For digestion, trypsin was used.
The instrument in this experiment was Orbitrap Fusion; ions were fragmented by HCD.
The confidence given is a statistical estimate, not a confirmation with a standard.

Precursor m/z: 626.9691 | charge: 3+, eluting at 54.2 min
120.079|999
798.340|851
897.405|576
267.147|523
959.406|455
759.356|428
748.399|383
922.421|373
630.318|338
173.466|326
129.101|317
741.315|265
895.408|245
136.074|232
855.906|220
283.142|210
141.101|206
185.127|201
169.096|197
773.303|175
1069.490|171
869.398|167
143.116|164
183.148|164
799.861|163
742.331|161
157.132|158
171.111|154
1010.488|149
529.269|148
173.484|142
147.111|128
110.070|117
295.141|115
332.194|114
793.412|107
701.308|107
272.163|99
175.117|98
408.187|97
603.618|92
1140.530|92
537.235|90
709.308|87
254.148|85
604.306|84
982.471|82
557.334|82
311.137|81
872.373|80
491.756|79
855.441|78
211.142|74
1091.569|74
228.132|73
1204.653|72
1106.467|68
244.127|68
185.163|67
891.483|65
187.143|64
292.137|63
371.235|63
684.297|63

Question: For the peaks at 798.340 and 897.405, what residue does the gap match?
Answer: A gap of 99.065 fits valine (V), residue mass 99.068.

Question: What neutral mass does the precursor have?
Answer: 1877.885 Da; that is (m/z − 1.00728) times 3.

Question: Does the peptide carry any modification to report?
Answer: Yes, report carbamidomethylation on C15.

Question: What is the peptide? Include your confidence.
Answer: APLNDDDKIVGGFEC(cam)TK (confidence 99%)

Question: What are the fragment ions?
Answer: {"immonium F": 120.079, "y1-H2O": 129.101, "a2": 141.101, "y1": 147.111, "b2": 169.096, "y3": 408.187, "y4": 537.235, "y5": 684.297, "y6": 741.315, "y13 2+": 742.331, "y7": 798.340, "y15 2+": 855.906, "b8": 869.398, "y16-H2O 2+": 895.408, "y8": 897.405, "b9": 982.471, "y9": 1010.488}

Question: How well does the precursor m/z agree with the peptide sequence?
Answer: Against the calculated m/z of 626.9683, the error is +1.4 ppm.

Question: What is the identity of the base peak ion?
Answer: m/z: 120.079 | Ion: immonium F | Description: the immonium ion of phenylalanine

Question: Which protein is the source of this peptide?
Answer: trypsin (H4Q32_017606, A0ABQ8LX86), residues 364 to 380; the same sequence is also encoded elsewhere (other genes: 1).

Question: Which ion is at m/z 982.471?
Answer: At m/z 982.471: b9, corresponding to the first 9 residues (APLNDDDKI), charge 1+.